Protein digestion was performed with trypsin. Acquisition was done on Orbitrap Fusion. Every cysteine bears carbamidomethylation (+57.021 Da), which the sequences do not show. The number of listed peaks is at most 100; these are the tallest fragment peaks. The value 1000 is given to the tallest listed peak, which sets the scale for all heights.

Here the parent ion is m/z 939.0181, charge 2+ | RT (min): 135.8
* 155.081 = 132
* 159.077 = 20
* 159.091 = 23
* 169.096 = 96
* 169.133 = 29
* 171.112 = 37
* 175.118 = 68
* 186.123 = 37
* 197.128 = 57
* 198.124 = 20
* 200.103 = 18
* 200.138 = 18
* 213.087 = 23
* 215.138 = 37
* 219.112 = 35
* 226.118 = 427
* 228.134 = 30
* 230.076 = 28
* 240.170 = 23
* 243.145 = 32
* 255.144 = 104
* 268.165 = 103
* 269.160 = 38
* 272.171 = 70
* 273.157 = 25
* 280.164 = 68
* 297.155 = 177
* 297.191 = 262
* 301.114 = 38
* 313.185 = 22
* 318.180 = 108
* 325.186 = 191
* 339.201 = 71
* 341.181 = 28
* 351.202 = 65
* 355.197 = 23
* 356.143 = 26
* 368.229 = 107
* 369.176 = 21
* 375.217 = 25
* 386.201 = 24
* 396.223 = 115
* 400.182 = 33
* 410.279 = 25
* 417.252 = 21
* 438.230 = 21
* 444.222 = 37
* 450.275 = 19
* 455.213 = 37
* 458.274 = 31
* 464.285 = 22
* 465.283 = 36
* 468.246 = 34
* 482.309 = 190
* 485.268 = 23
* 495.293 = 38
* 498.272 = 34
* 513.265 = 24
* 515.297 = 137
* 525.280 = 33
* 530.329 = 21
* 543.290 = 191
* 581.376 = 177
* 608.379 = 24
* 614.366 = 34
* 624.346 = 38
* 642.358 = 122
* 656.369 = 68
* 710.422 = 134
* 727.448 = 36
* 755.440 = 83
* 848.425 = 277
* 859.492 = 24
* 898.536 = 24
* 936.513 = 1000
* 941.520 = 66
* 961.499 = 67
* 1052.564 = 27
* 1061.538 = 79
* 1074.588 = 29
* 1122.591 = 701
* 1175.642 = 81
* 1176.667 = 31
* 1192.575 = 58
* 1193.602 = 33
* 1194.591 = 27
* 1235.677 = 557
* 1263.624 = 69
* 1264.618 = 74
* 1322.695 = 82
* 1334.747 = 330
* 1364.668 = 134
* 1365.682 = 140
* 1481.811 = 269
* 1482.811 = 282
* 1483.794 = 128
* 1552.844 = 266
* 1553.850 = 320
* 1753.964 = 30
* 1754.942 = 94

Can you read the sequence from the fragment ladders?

A precursor at m/z 939.0181 with charge 2+ means a neutral mass of 1876.022 Da.

For the y series, read from the C-terminus and start from water plus a proton (19.018):
y1 175.118: +156.100 = R
y2 272.171: +97.053 = P
y4 482.309: +210.138 = a gap that may be L/I + P (this step gives no order)
y5 581.376: +99.067 = V
y6 710.422: +129.046 = E
y8 936.513: +226.091 = a gap that may be E + P (this step gives no order)
y9 1122.591: +186.078 = W
y10 1235.677: +113.086 = L/I
y11 1334.747: +99.070 = V
y12 1481.811: +147.064 = F
y13 1552.844: +71.033 = A
From the final y ion to the full peptide (MH+): 324.18 = a gap (residues unknown)

b ladder, starting at 1.007 for a proton, read from the N-terminus:
b2 155.081: +154.074 = a gap that may be G + P (this step gives no order)
b3 226.118: +71.037 = A
b4 325.186: +99.068 = V
b5 396.223: +71.037 = A
b6 543.290: +147.067 = F
b7 642.358: +99.068 = V
b8 755.440: +113.082 = L/I
b9 941.520: +186.080 = W

Sequence with mass gaps: <154.074>AVAFVLW<226.091>EV<210.138>PR. L stands for leucine or isoleucine, which have the same mass.

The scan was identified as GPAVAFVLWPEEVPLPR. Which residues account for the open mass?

The gap of 154.074 is GP, calculated 154.074.
The gap of 226.091 is PE, calculated 226.095.
The gap of 210.138 is PL, calculated 210.137.
The whole peptide comes to 1876.025 Da, against 1876.022 measured.

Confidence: 0.99
Labelled peaks: y8 = 936.51 | y9 = 1122.59 | y10 = 1235.68 | b3 = 226.12 | y11 = 1334.75 | y13 13C = 1553.85 | y12 13C = 1482.81 | y12 = 1481.81 | y13 = 1552.84 | a4 = 297.19 | b6 = 543.29 | b4 = 325.19 | y4 = 482.31 | y5 = 581.38 | a6 = 515.30 | y6 = 710.42 | b2 = 155.08 | b7 = 642.36 | b5 = 396.22 | int VAF = 318.18 | y3-NH3 = 368.23 | y2-NH3 = 255.14 | int PAV = 268.17 | int PA = 169.10 | b8 = 755.44 | int PAVA = 339.20 | y2 = 272.17 | y1 = 175.12 | b9 = 941.52 | int VP = 197.13 | b7-H2O = 624.35 | int PEEV = 455.21 | a8 = 727.45 | y4-NH3 = 465.28 | int AF = 219.11 | a7 = 614.37 | b6-H2O = 525.28 | int VP-CO = 169.13 | int PEE = 356.14 | imm. W = 159.09 | int VAFV = 417.25 | a3 = 198.12
Likely also present: VADNITAMSDGNLTVDLK (2+), giving b2 = 171.11 | b4 = 400.18 | b5 = 513.27 | y10 = 1061.54 | y12 = 1263.62 | y13 = 1364.67